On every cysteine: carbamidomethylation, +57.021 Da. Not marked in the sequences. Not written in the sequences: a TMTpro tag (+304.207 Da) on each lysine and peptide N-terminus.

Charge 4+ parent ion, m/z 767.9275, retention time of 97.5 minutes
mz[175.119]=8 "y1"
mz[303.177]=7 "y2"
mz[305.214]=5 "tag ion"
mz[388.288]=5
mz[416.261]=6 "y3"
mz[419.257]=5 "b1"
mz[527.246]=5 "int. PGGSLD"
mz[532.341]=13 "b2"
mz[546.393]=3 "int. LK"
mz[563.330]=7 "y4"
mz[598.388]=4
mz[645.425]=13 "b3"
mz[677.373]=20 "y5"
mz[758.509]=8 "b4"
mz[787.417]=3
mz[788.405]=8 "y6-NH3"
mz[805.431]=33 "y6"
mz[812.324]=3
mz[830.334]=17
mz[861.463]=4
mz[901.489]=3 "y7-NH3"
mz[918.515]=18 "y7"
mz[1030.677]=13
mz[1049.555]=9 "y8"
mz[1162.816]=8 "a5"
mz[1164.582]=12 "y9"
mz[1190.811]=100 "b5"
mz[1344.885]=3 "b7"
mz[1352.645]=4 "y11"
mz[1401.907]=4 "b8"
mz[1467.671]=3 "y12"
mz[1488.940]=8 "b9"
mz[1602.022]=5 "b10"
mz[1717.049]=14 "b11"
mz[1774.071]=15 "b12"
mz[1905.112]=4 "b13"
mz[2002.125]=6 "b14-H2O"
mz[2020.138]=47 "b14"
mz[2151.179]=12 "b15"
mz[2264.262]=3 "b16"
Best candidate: NLILKPGGSLDGMDMLQNFLQR (0.99)
Share of listed intensity explained: 90% | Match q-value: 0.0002 | Source protein: Neurolysin, mitochondrial (Nln, P42676) | Location: 667-688 | Species: Rattus norvegicus | Measured neutral mass: 3067.681 Da | Stretches of unproven order: P6-G7

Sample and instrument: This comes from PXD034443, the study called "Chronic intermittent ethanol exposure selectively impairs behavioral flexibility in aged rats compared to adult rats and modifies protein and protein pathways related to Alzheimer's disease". This one is from Rattus norvegicus. Conditions of this sample: material: hippocampus; time: aged (70 weeks old at start); tmt mix: ethanol gavage and water gavage rats; fraction: 21. The protease here was trypsin. Instrument for these spectra: Q Exactive HF.